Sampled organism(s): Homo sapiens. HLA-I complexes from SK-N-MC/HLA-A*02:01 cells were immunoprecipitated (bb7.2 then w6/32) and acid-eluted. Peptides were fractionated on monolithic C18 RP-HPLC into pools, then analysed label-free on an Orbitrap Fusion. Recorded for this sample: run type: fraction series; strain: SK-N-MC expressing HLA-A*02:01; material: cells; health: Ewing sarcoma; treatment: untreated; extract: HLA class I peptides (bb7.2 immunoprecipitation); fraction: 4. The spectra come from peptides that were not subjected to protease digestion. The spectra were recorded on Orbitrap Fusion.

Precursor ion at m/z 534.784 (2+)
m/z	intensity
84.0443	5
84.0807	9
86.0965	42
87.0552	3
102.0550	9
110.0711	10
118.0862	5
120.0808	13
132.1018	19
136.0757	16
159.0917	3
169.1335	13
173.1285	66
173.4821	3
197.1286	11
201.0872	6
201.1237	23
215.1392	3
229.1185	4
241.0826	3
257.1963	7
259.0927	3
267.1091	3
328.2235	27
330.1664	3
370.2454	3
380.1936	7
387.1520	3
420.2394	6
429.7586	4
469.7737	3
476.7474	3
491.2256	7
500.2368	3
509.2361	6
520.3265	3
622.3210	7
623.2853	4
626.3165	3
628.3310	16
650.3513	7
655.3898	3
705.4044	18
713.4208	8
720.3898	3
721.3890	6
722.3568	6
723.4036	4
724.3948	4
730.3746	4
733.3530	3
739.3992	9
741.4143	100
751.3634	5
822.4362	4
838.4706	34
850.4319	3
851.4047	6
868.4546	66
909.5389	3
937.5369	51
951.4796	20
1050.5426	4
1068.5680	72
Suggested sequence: SLELEHIEV
P(correct): 99%
Not ruled out: nothing close
PTMs: none
Intensity explained: 27%
Bond coverage: 5 of 8
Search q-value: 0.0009
Precursor neutral mass: 1067.553 Da
Stretches of unproven order: S1-L2, E5-I7
Assignments: 84.0443 is immonium E-H2O, 86.0965 is immonium L/I, 102.0550 is immonium E, 110.0711 is immonium H, 118.0862 is y1, 173.1285 is a2, 201.1237 is b2, 229.1185 is y2-H2O, 330.1664 is b3, 380.1936 is internal LEH, 509.2361 is internal ELEH, 626.3165 is y5, 721.3890 is y6-H2O, 739.3992 is y6, 822.4362 is b7, 850.4319 is y7-H2O, 951.4796 is b8